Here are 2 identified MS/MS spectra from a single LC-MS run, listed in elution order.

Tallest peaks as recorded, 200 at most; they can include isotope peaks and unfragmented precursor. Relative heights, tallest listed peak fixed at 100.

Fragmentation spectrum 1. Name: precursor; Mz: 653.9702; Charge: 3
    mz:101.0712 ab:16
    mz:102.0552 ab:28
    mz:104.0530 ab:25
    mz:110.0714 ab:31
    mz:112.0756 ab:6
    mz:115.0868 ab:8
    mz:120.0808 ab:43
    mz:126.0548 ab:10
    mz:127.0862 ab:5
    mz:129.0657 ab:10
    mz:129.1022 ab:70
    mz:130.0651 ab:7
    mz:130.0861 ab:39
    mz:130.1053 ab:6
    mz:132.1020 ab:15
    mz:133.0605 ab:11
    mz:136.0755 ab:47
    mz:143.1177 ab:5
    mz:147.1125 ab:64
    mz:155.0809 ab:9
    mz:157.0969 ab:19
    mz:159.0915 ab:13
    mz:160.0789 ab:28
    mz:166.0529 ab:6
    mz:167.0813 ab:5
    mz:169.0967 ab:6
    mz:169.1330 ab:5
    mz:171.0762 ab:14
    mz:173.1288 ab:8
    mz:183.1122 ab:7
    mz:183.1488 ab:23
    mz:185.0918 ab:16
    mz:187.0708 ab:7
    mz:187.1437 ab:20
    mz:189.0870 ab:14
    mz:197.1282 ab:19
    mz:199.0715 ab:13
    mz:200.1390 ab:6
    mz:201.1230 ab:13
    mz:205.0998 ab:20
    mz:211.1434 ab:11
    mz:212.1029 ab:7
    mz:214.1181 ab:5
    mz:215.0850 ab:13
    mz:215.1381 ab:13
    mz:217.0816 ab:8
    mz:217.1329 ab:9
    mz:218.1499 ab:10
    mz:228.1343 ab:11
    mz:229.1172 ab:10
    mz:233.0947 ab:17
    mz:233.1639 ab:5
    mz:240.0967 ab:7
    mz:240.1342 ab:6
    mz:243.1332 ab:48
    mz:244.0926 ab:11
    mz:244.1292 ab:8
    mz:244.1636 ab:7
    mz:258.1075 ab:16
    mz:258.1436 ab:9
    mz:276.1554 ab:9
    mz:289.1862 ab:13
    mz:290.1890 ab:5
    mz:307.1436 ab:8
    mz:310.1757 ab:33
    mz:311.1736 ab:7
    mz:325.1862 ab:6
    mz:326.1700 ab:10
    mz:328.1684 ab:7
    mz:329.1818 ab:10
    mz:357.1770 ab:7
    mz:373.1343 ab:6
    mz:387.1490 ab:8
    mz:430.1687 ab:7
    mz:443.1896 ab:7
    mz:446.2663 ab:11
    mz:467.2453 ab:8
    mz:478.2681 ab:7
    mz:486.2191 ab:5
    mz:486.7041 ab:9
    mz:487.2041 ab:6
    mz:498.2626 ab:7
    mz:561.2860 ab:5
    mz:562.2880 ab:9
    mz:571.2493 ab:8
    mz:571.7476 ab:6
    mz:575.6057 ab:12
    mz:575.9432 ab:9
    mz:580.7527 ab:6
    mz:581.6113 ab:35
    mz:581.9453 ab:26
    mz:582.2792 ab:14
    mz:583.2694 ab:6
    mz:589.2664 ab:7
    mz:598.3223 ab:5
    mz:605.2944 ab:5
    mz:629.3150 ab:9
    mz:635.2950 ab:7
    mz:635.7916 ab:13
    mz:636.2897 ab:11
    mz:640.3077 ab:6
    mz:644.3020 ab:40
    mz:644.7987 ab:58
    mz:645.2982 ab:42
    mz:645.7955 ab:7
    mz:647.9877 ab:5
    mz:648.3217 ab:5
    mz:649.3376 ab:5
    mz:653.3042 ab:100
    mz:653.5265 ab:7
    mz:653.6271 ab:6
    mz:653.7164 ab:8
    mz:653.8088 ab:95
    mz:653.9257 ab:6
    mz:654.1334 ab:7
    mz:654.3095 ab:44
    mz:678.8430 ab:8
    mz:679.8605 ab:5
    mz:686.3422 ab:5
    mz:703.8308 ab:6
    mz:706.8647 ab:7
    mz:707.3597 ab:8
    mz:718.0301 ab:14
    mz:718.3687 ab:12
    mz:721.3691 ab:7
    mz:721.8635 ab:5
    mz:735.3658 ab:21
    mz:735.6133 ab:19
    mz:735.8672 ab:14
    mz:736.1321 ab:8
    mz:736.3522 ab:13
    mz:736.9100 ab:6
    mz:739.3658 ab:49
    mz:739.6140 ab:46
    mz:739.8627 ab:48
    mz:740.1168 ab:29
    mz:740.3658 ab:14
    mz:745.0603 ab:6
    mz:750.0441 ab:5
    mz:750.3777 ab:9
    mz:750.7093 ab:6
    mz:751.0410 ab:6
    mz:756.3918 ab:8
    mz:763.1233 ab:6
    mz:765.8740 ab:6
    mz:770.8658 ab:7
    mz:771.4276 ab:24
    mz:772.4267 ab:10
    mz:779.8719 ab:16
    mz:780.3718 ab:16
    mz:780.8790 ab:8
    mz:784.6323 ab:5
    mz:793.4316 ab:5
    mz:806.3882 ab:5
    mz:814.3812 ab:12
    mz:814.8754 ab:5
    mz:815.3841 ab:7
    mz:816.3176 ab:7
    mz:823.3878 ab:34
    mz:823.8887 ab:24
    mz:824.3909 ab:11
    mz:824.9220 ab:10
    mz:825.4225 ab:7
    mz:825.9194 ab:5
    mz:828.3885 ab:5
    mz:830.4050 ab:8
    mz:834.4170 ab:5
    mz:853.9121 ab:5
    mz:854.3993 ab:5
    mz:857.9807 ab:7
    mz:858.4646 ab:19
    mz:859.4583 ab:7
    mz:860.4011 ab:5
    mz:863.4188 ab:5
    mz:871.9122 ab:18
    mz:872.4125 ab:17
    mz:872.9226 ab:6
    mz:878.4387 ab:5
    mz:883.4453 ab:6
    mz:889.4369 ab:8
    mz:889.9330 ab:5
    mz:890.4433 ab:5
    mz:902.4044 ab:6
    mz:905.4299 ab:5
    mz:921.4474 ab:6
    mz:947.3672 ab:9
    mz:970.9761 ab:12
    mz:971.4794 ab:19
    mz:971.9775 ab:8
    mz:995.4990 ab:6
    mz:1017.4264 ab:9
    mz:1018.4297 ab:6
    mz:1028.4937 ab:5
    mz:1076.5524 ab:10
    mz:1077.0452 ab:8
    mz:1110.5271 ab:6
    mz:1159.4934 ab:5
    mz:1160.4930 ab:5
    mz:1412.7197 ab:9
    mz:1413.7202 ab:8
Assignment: ESPSSDVFDHSPIDGLEK at M+1 (prob. 99%)
Chemical formula: C84H127N21O33
Taxon: Homo sapiens
Observed mass: 1958.889 Da (M+1 peak)
Peak labels:
a1: 102.0552
imm. H: 110.0714
imm. F: 120.0808
y1-H2O: 129.1022
y1-NH3: 130.0861
y1-H2O M+1: 130.1053
y1: 147.1125
a2: 189.0870
b2-H2O: 199.0715
b2: 217.0816
y2-H2O: 258.1436
y2: 276.1554
PID internal: 326.1700
y6-NH3²⁺: 329.1818
PSSD internal: 387.1490
y4: 446.2663
PSSDV internal: 486.2191
y9²⁺: 498.2626
y5: 561.2860
y5 M+1: 562.2880
y16³⁺: 581.6113
y16³⁺ M+1: 581.9453
y16³⁺ M+2: 582.2792
y11²⁺: 629.3150
y12²⁺: 678.8430
y13²⁺: 736.3522
y14-H2O²⁺: 770.8658
y7: 771.4276
y7 M+1: 772.4267
y14²⁺: 779.8719
y14²⁺ M+1: 780.3718
y14²⁺ M+2: 780.8790
y15-H2O²⁺: 814.3812
y15-H2O²⁺ M+1: 814.8754
y15-H2O²⁺ M+2: 815.3841
y15²⁺: 823.3878
y15²⁺ M+1: 823.8887
y15²⁺ M+2: 824.3909
y8: 858.4646
y16²⁺: 871.9122
y16²⁺ M+1: 872.4125
y9: 995.4990
y10: 1110.5271

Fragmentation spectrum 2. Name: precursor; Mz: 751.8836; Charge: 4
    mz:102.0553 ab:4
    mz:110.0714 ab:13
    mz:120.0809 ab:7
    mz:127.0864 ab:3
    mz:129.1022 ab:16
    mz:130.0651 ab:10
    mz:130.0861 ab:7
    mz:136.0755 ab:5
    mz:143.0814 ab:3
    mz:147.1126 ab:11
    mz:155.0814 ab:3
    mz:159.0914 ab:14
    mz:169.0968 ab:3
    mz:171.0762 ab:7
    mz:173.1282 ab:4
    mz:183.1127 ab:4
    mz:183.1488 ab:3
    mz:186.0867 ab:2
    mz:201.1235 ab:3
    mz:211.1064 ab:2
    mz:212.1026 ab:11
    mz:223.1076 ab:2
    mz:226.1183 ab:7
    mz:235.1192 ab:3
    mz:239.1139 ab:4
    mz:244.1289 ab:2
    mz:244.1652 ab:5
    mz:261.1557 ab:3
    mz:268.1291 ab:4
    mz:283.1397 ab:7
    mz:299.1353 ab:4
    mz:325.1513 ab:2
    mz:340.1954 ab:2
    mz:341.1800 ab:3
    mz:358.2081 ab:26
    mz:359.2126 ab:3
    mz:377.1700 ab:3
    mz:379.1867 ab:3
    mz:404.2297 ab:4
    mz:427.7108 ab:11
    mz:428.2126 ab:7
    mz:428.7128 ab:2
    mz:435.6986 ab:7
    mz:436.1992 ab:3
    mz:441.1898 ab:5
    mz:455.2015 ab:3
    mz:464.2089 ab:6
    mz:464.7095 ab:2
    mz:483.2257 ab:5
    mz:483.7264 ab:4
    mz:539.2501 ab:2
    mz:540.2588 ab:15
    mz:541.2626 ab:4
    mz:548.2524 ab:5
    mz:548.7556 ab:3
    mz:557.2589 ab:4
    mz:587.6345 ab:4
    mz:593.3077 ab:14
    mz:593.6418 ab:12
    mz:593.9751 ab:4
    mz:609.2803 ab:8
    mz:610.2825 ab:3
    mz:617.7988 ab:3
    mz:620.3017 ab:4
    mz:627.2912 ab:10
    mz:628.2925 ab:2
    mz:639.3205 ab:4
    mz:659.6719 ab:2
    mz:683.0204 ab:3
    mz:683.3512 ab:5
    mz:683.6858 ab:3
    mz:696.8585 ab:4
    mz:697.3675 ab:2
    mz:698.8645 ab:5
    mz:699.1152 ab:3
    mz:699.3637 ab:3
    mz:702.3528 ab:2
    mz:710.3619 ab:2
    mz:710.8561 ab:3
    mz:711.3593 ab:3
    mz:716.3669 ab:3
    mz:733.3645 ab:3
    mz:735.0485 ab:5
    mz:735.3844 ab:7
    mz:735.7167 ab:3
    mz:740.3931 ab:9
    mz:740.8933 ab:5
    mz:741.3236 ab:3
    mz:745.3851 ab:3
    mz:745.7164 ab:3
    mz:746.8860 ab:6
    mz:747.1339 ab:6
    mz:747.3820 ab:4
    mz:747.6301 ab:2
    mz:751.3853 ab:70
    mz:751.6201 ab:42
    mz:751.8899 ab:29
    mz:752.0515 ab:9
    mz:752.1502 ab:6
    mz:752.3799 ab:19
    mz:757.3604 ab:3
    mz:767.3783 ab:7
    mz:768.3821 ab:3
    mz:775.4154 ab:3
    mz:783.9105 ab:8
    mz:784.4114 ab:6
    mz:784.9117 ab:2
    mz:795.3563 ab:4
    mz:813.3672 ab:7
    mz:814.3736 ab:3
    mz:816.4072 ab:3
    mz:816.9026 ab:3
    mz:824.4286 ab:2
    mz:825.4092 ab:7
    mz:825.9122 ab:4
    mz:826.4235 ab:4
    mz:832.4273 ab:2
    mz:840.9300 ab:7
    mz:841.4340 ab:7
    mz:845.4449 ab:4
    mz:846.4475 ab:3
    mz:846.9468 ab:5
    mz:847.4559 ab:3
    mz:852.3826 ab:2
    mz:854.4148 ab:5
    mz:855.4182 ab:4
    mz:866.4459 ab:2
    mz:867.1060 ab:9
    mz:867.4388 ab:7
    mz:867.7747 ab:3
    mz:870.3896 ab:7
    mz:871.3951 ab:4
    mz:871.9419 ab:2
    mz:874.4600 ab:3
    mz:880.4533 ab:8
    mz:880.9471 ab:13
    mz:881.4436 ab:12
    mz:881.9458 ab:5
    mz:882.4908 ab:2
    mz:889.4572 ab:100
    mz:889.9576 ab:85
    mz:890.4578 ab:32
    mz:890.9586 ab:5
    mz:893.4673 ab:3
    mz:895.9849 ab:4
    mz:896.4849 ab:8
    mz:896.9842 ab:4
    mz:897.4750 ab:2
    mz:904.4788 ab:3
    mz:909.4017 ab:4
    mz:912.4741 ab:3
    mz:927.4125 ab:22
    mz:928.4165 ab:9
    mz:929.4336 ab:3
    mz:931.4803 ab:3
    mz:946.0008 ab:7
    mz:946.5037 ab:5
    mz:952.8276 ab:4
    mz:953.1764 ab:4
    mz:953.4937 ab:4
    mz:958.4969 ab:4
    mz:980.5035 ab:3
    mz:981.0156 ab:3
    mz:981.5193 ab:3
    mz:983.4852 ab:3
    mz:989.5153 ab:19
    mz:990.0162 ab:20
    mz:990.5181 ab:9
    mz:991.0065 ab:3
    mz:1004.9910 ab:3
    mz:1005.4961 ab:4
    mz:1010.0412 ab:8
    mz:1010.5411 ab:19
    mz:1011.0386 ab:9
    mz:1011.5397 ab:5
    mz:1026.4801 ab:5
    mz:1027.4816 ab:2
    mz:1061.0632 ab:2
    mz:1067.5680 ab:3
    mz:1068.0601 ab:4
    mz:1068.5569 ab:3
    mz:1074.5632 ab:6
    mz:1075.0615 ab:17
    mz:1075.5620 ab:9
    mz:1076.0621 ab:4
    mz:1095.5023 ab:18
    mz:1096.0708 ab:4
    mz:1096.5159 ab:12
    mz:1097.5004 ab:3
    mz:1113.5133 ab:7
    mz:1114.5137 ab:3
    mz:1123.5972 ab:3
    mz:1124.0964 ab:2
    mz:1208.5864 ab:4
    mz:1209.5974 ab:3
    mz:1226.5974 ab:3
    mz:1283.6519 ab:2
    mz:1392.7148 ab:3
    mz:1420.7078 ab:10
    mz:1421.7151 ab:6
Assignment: HTAMVSWGGVSIPNSPFRVNVGAGSHPNK at M+1 (prob. 99%)
Chemical formula: C132H203N41O38S
Taxon: Homo sapiens
Observed mass: 3003.505 Da (M+1 peak)
Peak labels:
imm. H: 110.0714
imm. F: 120.0809
y1-H2O: 129.1022
y1-NH3: 130.0861
y1: 147.1126
imm. W: 159.0914
SI-CO internal: 173.1282
SI-H2O internal: 183.1127
GAG internal: 186.0867
SI internal: 201.1235
PN internal: 212.1026
HP internal: 235.1192
b2: 239.1139
y2-NH3: 244.1289
y2: 261.1557
y5-NH3²⁺: 283.1397
PNS internal: 299.1353
y3-H2O: 340.1954
y3-NH3: 341.1800
y3: 358.2081
y3 M+1: 359.2126
b8²⁺: 435.6986
b8²⁺ M+1: 436.1992
b4: 441.1898
b9-H2O²⁺: 455.2015
b9²⁺: 464.2089
b9²⁺ M+1: 464.7095
b5: 540.2588
b5 M+1: 541.2626
b11-H2O²⁺: 548.2524
b11-H2O²⁺ M+1: 548.7556
b11²⁺: 557.2589
y17³⁺: 593.3077
y17³⁺ M+1: 593.6418
y17³⁺ M+2: 593.9751
b6-H2O: 609.2803
b6-H2O M+1: 610.2825
b6: 627.2912
b6 M+1: 628.2925
y6: 639.3205
y13-NH3²⁺: 683.3512
y7: 710.3619
y7 M+1: 711.3593
y14²⁺: 740.3931
y14²⁺ M+1: 740.8933
p-H2O⁴⁺: 747.1339
p-H2O⁴⁺ M+1: 747.3820
p-H2O⁴⁺ M+2: 747.6301
y8: 767.3783
y8 M+1: 768.3821
y15²⁺: 783.9105
y15²⁺ M+1: 784.4114
y15²⁺ M+2: 784.9117
b7-H2O: 795.3563
b7: 813.3672
b7 M+1: 814.3736
y16²⁺: 840.9300
y16²⁺ M+1: 841.4340
b8-H2O: 852.3826
y9: 866.4459
b8: 870.3896
b8 M+1: 871.3951
y17-H2O²⁺: 880.4533
y17-NH3²⁺: 880.9471
y17-NH3²⁺ M+1: 881.4436
y17-NH3²⁺ M+2: 881.9458
y17²⁺: 889.4572
y17²⁺ M+1: 889.9576
y17²⁺ M+2: 890.4578
y17²⁺ M+3: 890.9586
b9-H2O: 909.4017
b9: 927.4125
b9 M+1: 928.4165
y18²⁺: 946.0008
y18²⁺ M+1: 946.5037
y19²⁺: 989.5153
y19²⁺ M+1: 990.0162
y19²⁺ M+2: 990.5181
b10: 1026.4801
b10 M+1: 1027.4816
y21²⁺: 1067.5680
b11-H2O: 1095.5023
y22²⁺: 1096.0708
b11: 1113.5133
b11 M+1: 1114.5137
b12-H2O: 1208.5864
b12-H2O M+1: 1209.5974
b12: 1226.5974

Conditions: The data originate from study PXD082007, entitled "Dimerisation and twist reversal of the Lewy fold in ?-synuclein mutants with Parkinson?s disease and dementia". Sample organism: Homo sapiens. Recorded for this sample: material: brain; extract: sarkosyl-insoluble fraction; method: label-free LC-MS/MS, Q Exactive Plus. Proteins were digested with trypsin. Ion dissociation was performed by HCD.